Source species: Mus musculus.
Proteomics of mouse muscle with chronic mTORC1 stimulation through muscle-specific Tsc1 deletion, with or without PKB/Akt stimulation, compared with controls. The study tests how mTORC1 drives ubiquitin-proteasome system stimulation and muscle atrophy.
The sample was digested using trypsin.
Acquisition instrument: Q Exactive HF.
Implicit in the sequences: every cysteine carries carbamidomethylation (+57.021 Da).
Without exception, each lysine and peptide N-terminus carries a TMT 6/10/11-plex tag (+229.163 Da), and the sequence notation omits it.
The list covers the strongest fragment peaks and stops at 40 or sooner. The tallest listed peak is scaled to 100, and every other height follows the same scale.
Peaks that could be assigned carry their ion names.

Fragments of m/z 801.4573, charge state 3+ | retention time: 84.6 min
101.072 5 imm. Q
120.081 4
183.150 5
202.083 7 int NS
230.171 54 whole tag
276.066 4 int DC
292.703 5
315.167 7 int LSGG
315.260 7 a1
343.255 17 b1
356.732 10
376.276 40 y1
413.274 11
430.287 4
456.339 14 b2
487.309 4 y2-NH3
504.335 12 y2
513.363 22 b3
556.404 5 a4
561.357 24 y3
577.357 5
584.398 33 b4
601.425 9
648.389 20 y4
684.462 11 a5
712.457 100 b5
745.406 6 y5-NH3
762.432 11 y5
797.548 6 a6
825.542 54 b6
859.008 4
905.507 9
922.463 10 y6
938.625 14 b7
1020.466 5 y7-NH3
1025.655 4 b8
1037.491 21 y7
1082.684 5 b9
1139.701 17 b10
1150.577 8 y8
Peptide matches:
* LLGAQLLSGGLIDCNSGQK (prob. 0.99)
Modifications: only the fixed ones; Molecular formula: C98[13C]8H182N26[15N]2O32S; Intensity explained: 89%; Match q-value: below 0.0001; From protein: Dystonin (Dst, Q91ZU6); Species: Mus musculus; Residues whose order the peaks leave open: none